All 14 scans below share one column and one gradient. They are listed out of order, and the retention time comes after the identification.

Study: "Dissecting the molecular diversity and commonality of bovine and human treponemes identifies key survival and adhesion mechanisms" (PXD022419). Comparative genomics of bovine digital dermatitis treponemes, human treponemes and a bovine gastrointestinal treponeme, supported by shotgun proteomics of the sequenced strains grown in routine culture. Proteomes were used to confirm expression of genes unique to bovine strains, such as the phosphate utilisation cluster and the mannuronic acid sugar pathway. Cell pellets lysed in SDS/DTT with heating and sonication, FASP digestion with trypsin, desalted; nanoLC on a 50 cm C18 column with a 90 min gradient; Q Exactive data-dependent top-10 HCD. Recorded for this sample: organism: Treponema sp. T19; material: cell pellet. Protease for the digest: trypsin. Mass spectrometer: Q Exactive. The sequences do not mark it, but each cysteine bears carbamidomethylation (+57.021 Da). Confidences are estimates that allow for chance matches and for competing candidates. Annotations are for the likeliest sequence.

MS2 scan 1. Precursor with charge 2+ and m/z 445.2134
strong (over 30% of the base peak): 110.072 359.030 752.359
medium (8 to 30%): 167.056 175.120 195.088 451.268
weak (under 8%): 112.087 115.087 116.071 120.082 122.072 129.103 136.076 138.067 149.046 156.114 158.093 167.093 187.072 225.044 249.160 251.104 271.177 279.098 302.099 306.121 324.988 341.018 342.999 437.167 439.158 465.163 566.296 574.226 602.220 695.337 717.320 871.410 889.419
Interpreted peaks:
y1: 175.120
y3: 451.268
y4: 566.296
y5: 695.337
y6: 752.359
b2: 195.088
b4: 439.158
b5: 602.220
y1-NH3: 158.093
y2-NH3: 271.177
b3-H2O: 306.121
a2: 167.093
a5: 574.226
precursor: 889.419
GE internal: 187.072
DY-CO internal: 251.104
DY internal: 279.098
GED internal: 302.099
GEDY internal: 465.163
immonium H: 110.072
immonium R-NH3: 112.087
immonium Y: 136.076
Best hit: HGEDYLR - 0.99
RT (min): 21.1

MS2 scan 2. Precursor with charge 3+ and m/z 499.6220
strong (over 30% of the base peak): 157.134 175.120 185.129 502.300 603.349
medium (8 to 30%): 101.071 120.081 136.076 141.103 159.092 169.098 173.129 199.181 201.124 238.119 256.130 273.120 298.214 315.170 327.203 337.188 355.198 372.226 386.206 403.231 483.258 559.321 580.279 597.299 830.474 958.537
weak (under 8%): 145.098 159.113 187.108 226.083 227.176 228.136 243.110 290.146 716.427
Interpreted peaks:
y1: 175.120
y2: 290.146
y3: 403.231
y4: 502.300
y5: 603.349
y6: 716.427
y7: 830.474
y8: 958.537
b2: 185.129
y2-NH3: 273.120
y3-NH3: 386.206
a2: 157.134
PA-CO internal: 141.103
SV-CO internal: 159.113
PA internal: 169.098
TV-CO internal: 173.129
SV internal: 187.108
TV internal: 201.124
VQ internal: 228.136
PAS-H2O internal: 238.119
QN internal: 243.110
PAS internal: 256.130
SVQ internal: 315.170
PASV internal: 355.198
PASVQ internal: 483.258
PASVQN internal: 597.299
immonium Q: 101.071
Best hit: ALPASVQNITVLDR - 0.99
RT (min): 55.0

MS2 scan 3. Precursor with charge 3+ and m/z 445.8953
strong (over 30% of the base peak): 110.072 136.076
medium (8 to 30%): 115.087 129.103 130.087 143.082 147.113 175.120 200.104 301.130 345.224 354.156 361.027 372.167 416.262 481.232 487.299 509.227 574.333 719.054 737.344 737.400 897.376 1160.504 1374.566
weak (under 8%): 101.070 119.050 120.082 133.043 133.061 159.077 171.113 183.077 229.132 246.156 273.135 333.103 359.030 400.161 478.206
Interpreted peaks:
y1: 175.120
y2: 246.156
y3: 345.224
y4: 416.262
y5: 487.299
y6: 574.333
y7: 737.400
b2: 143.082
y2-NH3: 229.132
a2: 115.087
immonium Q: 101.070
immonium Y: 136.076
Best hit: AAAQEQYSAAVAR - 0.99
RT (min): 28.0

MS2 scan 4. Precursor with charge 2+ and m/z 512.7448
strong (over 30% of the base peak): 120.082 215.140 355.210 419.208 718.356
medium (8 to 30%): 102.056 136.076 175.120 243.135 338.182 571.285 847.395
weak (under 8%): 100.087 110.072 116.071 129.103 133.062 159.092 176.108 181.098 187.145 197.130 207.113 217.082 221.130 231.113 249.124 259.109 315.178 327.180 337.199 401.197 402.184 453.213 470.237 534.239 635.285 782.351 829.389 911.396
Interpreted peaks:
y1: 175.120
y3: 419.208
y4: 534.239
y5: 635.285
y6: 782.351
y7: 911.396
b2: 243.135
y3-CH4SO: 355.210
y3-H2O: 401.197
y3-NH3: 402.184
y4-CH4SO: 470.237
y4-NH3^2: 259.109
y5-CH4SO: 571.285
y6-CH4SO: 718.356
y7-CH4SO: 847.395
a2: 215.140
TD internal: 217.082
FT-CO internal: 221.130
FT-H2O internal: 231.113
FT internal: 249.124
immonium E: 102.056
immonium F: 120.082
Best hit: IEFTDPM[Oxidation]R - 0.99
RT (min): 36.7

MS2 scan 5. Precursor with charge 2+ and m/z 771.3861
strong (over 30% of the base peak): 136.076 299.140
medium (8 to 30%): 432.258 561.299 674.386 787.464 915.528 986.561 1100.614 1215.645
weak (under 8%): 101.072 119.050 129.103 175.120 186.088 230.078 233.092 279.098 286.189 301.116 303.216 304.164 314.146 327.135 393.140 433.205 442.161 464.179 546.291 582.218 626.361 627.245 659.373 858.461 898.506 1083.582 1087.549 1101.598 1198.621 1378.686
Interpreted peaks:
y2: 303.216
y3: 432.258
y4: 561.299
y5: 674.386
y6: 787.464
y7: 915.528
y8: 986.561
y9: 1100.614
y10: 1215.645
y11: 1378.686
b2: 327.135
b3: 442.161
b5: 627.245
y1-H2O: 129.103
y2-NH3: 286.189
y7-NH3: 898.506
y9-NH3: 1083.582
y10-NH3: 1198.621
a2: 299.140
NA internal: 186.088
DN internal: 230.078
YD internal: 279.098
DNA internal: 301.116
NAQ internal: 314.146
YDN internal: 393.140
YDNA internal: 464.179
immonium Q: 101.072
immonium Y: 136.076
Best hit: YYDNAQLLEERK - 0.99
RT (min): 36.0

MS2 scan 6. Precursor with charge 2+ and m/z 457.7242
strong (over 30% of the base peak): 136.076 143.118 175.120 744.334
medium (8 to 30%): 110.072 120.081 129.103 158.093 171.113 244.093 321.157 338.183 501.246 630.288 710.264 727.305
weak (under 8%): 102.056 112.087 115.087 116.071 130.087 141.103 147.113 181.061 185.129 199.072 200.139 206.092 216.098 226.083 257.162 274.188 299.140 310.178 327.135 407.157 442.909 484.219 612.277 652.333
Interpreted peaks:
y1: 175.120
y2: 338.183
y3: 501.246
y4: 630.288
y5: 744.334
b2: 171.113
y1-NH3: 158.093
y2-NH3: 321.157
y3-NH3: 484.219
y4-H2O: 612.277
y5-NH3: 727.305
a2: 143.118
a3: 257.162
NE-CO internal: 216.098
NE-H2O internal: 226.083
NE internal: 244.093
YY-CO internal: 299.140
YY internal: 327.135
NEY internal: 407.157
immonium E: 102.056
immonium R-NH3: 112.087
immonium Y: 136.076
Best hit: GINEYYR - 0.99
RT (min): 31.5

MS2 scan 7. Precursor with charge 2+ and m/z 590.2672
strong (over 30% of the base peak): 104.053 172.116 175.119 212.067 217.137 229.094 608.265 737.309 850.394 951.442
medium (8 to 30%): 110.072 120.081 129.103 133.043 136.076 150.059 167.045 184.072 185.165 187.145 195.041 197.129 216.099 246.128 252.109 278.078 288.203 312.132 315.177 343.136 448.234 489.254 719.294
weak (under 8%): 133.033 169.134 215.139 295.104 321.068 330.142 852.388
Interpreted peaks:
y1: 175.119
y2: 288.203
y3: 448.234
y4: 608.265
y5: 737.309
y6: 850.394
y7: 951.442
b2: 229.094
b3: 330.142
y5-H2O: 719.294
b2-NH3: 212.067
b3-H2O: 312.132
TL-CO internal: 187.145
TL-H2O internal: 197.129
TL internal: 215.139
NT internal: 216.099
CC internal: 321.068
immonium C(cam): 133.043
Best hit: NNTLECCLR - 0.99
RT (min): 32.4

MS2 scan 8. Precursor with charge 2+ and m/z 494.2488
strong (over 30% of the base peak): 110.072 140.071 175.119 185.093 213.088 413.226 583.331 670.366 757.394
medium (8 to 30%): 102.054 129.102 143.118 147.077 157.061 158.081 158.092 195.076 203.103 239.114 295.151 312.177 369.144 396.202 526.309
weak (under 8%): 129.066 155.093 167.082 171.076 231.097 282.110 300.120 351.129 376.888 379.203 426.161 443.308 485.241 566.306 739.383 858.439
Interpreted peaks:
y1: 175.119
y2: 312.177
y3: 413.226
y4: 526.309
y5: 583.331
y6: 670.366
y7: 757.394
y7^2: 379.203
y8: 858.439
b2: 231.097
y1-NH3: 158.092
y2-NH3: 295.151
y3-NH3: 396.202
y5-NH3: 566.306
y7-H2O: 739.383
b2-H2O: 213.088
b3-H2O: 300.120
a1: 102.054
a2: 203.103
precursor-H2O^2: 485.241
TH internal: 239.114
immonium H: 110.072
Best hit: ETSSGLTHR - 0.99
RT (min): 14.5

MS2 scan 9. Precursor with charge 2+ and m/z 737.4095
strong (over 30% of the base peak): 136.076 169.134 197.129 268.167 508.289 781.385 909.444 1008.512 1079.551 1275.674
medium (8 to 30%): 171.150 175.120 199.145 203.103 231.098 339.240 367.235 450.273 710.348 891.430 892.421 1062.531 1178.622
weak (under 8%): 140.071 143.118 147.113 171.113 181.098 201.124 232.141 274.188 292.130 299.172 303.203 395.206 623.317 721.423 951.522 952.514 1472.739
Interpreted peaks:
y1: 175.120
y2: 232.141
y3: 395.206
y4: 508.289
y5: 623.317
y6: 710.348
y7: 781.385
y8: 909.444
y9: 1008.512
y10: 1079.551
y11: 1178.622
y12: 1275.674
b2: 199.145
y8-H2O: 891.430
y8-NH3: 892.421
y10-NH3: 1062.531
a2: 171.150
VA-CO internal: 143.118
VP-CO internal: 169.134
VA internal: 171.113
VP internal: 197.129
PVA internal: 268.167
AVQ internal: 299.172
VPVA internal: 367.235
immonium Y: 136.076
Best hit: VVPVAVQASDIYGR - 0.99
Probable second peptide in the scan: TEYQTEGTIFGVK, 2+, precursor 736.87. Ions: y1 147.113, b2 231.098, y3 303.203, y4 450.273, y7 721.423, y9 951.522
RT (min): 49.4

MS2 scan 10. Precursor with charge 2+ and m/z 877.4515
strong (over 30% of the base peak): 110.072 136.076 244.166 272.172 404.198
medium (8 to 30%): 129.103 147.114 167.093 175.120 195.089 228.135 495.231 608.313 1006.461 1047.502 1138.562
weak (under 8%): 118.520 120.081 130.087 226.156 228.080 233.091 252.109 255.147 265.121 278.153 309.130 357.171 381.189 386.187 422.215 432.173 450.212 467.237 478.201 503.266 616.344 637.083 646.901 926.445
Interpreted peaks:
y1: 147.114
y2: 244.166
y3: 404.198
y4: 503.266
y5: 616.344
y10: 1047.502
b4: 381.189
b5: 495.231
b6: 608.313
b12: 1138.562
y1-H2O: 129.103
y1-NH3: 130.087
y2-H2O: 226.156
y3-H2O: 386.187
b5-NH3: 478.201
a5: 467.237
GH-CO internal: 167.093
GH internal: 195.089
NL internal: 228.135
HN internal: 252.109
GHN internal: 309.130
GHNL internal: 422.215
immonium H: 110.072
Best hit: SVGHNLVSATGDIVCPK - 0.99
RT (min): 73.3

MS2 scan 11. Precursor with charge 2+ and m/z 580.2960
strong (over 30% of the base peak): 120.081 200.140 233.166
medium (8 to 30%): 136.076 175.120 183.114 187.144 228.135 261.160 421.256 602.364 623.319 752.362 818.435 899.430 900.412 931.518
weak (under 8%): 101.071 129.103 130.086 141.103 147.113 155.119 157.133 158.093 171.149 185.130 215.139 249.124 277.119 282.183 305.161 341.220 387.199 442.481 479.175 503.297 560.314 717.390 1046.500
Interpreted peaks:
y1: 175.120
y3: 421.256
y5: 623.319
y6: 752.362
y7: 899.430
y8: 1046.500
b2: 261.160
y1-NH3: 158.093
y2-NH3: 305.161
a2: 233.166
FE-CO internal: 249.124
FE internal: 277.119
immonium F: 120.081
Best hit: LFFESDVFR - 0.99
RT (min): 65.0

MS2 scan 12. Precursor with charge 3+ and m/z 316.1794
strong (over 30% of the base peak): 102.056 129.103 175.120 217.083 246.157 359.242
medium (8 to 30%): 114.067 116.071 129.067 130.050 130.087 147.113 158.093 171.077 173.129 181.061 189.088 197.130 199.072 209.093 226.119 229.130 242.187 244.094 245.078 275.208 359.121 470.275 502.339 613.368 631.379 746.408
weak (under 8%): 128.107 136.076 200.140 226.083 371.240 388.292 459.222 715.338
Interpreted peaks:
y1: 147.113
y2: 275.208
y3: 388.292
y4: 502.339
y5: 631.379
y6: 746.408
y1-H2O: 129.103
y1-NH3: 130.087
y5-H2O: 613.368
a2: 173.129
immonium E: 102.056
Best hit: VTDENLKK - 0.99
RT (min): 14.6

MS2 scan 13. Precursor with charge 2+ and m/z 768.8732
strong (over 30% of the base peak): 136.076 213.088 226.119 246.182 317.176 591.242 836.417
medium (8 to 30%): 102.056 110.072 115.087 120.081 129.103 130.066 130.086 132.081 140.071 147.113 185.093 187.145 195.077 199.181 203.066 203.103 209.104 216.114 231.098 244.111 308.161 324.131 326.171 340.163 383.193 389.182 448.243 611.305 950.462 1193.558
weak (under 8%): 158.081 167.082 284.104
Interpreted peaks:
y1: 147.113
y2: 246.182
y4: 448.243
y5: 611.305
y7: 836.417
y8: 950.462
y10: 1193.558
b2: 231.098
y1-H2O: 129.103
y1-NH3: 130.086
b2-H2O: 213.088
b3-H2O: 326.171
b4-H2O: 383.193
a1: 102.056
a2: 203.103
SD internal: 203.066
GW-CO internal: 216.114
PQ internal: 226.119
GW internal: 244.111
NPQ internal: 340.163
PQY internal: 389.182
PQYSD internal: 591.242
immonium Y: 136.076
Best hit: ETIGWNPQYSDVK - 0.99
RT (min): 48.3

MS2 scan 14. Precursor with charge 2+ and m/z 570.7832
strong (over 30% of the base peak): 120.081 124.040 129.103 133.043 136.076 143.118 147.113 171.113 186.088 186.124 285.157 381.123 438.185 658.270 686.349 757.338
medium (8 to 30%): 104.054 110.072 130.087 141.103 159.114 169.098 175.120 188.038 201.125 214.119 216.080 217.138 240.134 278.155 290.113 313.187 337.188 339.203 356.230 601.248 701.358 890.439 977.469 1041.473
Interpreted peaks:
y1: 147.113
y2: 278.155
y3: 438.185
y4: 601.248
y5: 658.270
y6: 757.338
b2: 171.113
b3: 285.157
y1-H2O: 129.103
y1-NH3: 130.087
b7-NH3: 686.349
a2: 143.118
AN internal: 186.088
NV-CO internal: 186.124
NV internal: 214.119
NVV internal: 313.187
GYC internal: 381.123
immonium M: 104.054
immonium C(cam): 133.043
immonium Y: 136.076
Best hit: VANVVGYCMK - 0.99
RT (min): 37.6